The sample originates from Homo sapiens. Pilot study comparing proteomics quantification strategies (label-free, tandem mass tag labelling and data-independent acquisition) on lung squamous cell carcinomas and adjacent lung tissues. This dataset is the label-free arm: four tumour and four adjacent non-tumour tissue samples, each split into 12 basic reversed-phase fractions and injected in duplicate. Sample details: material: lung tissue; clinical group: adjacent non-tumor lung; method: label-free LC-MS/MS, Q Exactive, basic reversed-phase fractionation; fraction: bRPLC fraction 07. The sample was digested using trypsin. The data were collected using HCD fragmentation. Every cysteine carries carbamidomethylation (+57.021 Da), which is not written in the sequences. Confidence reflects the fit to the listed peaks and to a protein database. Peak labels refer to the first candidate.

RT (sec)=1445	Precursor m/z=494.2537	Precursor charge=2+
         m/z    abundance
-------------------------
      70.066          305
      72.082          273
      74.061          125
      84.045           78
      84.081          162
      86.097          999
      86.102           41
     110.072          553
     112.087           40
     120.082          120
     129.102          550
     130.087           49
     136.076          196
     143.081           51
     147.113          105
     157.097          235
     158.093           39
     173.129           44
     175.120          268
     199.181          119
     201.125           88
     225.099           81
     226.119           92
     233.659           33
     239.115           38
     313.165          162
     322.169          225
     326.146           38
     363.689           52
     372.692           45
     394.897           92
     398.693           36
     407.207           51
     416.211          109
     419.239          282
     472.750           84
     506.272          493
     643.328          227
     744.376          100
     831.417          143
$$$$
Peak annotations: 86.097 (imm(L/I)); 110.072 (imm(H)); 129.102 (a1); 506.272 (y4); 70.066 (imm(P)); 419.239 (y3); 175.120 (y1); 157.097 (b1); 643.328 (y5); 322.169 (y5 2+); 313.165 (y5-H2O 2+); 831.417 (y7); 74.061 (imm(T)); 120.082 (imm(F)); 416.211 (y7 2+); 744.376 (y6); 226.119 (b2-H2O); 225.099 (int(HS)); 363.689 (y6-H2O 2+); 407.207 (y7-H2O 2+); 372.692 (y6 2+); 112.087 (imm(R-NH3)); 158.093 (y1-NH3); 239.115 (int(TH)); 326.146 (int(STH))
Candidates:
  [Carbamyl]-LSTHSPFR (confident, 99%)
Mods: carbamylation on the N-terminus
Elemental formula: C43H66N14O13
Calculated monoisotopic mass: 986.4934 Da
Matched intensity: 79%
Protein match: Protein 4.1 (EPB41, P11171)
Protein positions: 708-715
Taxon: Homo sapiens
Measured neutral mass: 986.493 Da
Order not fixed by the main ion series: P6-F7